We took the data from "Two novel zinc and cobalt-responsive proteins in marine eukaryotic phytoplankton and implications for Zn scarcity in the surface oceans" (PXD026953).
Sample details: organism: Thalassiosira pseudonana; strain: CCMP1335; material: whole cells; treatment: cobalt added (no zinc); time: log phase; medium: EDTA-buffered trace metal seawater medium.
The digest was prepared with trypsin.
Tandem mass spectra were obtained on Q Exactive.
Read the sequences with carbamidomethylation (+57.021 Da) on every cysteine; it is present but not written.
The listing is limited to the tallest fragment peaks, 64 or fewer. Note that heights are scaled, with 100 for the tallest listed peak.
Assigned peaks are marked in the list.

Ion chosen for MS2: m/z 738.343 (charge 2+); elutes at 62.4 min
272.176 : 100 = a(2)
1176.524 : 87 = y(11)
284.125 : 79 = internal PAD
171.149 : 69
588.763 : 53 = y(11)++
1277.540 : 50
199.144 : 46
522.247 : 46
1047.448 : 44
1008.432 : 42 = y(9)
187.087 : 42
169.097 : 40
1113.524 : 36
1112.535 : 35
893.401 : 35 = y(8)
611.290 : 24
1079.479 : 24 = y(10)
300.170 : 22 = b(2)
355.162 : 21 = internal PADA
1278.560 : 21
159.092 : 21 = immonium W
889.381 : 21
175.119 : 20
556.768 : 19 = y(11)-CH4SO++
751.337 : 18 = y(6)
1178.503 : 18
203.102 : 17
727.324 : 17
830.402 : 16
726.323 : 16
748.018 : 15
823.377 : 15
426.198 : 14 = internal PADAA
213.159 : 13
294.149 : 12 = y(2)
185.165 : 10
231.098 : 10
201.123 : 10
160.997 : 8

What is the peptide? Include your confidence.
LWPADAAAQEEM[+15.9949]K (very strong, 99%)

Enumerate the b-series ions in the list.
b2.

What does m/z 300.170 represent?
The identity of the m/z 300.170 peak is b(2): the first 2 residues (LW), charge 1+.